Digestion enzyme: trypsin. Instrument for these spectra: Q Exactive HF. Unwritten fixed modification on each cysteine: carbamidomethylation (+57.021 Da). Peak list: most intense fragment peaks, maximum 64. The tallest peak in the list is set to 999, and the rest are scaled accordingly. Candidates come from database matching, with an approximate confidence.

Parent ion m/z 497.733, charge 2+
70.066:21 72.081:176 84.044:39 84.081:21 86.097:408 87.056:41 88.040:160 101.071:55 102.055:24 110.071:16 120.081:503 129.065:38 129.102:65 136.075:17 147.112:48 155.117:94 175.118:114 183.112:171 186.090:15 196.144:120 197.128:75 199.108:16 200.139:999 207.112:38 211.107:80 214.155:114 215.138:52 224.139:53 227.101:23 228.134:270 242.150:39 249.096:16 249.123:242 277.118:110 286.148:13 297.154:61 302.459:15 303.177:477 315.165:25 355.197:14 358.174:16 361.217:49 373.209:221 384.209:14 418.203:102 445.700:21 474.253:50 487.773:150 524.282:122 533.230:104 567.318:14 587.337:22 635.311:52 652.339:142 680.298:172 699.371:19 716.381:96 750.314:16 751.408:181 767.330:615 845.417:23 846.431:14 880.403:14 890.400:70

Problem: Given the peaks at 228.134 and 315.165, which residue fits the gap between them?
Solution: Gap 87.031: serine (S), residue mass 87.032.

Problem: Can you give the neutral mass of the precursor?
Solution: 993.451 Da, from (m/z − 1.00728) × 2.

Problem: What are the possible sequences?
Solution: NLSFDDQR
P(correct): 99%

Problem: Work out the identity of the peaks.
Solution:
84.044 → immonium Q-NH3
86.097 → immonium L/I
87.056 → a1
88.040 → immonium D
101.071 → immonium Q
120.081 → immonium F
175.118 → y1
200.139 → a2
211.107 → b2-NH3
228.134 → b2
286.148 → y2-NH3
297.154 → b3-H2O
303.177 → y2
315.165 → b3
418.203 → y3
533.230 → y4
680.298 → y5
767.330 → y6
Probable co-eluting peptide: FEELTPEK (2+, m/z 496.75): y1 147.112, b2 277.118, y3 373.209, y4 474.253, y5 587.337, y6 716.381, y7 845.417